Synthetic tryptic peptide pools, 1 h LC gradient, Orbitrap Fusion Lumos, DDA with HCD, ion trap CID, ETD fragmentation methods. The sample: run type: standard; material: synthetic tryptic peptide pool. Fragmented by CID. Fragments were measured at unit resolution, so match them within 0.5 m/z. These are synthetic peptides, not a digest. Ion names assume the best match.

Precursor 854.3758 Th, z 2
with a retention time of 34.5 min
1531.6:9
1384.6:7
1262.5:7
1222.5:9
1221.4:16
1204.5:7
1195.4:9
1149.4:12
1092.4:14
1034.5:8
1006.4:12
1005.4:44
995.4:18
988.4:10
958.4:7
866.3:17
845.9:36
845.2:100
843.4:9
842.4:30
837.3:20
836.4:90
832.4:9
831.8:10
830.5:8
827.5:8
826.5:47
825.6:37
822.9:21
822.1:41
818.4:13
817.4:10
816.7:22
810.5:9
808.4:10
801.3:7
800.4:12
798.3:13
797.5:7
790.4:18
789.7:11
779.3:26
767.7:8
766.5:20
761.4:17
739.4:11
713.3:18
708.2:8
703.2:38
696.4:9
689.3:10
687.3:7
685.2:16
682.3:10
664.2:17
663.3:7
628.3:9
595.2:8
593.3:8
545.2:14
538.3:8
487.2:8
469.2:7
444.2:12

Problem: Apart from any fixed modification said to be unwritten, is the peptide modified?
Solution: Yes, the peptide carries oxidation on M13.

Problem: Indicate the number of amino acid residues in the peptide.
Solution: The peptide is 15 residues long.

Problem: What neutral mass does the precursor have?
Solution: 1706.737 Da, found by subtracting 1.00728 from the m/z and multiplying the difference by 2.

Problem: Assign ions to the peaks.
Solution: precursor-H2O++ at 845.2; b9 at 1005.4; y6 at 703.2; b8 at 842.4; b7 at 713.3; y8 at 995.4; y7 at 866.3; b11 at 1221.4; y6-H2O at 685.2; b10 at 1092.4; b9 M+1 at 1006.4; b9-NH3 at 988.4; b7-NH3 at 696.4; b11 M+1 at 1222.5; y10 at 1195.4; b13 at 1531.6; b8 M+1 at 843.4; y4 at 487.2; b12 at 1384.6; b11-NH3 at 1204.5; y4-H2O at 469.2

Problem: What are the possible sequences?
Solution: IVGENSLEYSEYM(+15.99)TG (high, 99%)

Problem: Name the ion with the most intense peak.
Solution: For m/z 845.2, the assignment is precursor-H2O++: the whole peptide after loss of water.

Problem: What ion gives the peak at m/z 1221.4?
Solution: m/z 1221.4 is b11: the first 11 residues (IVGENSLEYSE), charge 1+.

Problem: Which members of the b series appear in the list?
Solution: b7, b8, b9, b10, b11, b12 and b13.

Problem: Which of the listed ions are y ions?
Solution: y4, y6, y7, y8 and y10.